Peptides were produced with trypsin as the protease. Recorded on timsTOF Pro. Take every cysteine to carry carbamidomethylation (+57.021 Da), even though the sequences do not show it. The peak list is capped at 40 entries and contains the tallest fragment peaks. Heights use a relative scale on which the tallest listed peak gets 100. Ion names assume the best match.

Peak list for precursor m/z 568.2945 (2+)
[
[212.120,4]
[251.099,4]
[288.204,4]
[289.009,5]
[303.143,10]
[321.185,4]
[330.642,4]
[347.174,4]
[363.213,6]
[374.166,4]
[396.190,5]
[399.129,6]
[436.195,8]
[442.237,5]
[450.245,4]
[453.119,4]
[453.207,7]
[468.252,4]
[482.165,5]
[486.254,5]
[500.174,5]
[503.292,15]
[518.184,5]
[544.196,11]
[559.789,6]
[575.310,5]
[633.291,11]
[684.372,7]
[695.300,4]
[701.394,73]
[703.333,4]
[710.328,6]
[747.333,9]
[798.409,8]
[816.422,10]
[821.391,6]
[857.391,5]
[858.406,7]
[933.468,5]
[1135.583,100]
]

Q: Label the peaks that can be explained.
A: 288.20 (y2), 503.29 (y4), 701.39 (y6), 816.42 (y7), 633.29 (b5), 747.33 (b6), 684.37 (y6-17), 798.41 (y7-18), 303.14 (b2-17), 559.79 (parent-17(2+)), 1135.58 (parent)

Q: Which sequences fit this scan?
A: YRDPTNTLR
Certainty: 99%

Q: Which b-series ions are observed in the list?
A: b5 and b6.

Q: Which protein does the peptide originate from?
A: Fibronectin (LOC110528732, A0A8K9XWQ9, Oncorhynchus mykiss), residues 2453 to 2461 (not unique: other genes encoding it, 6).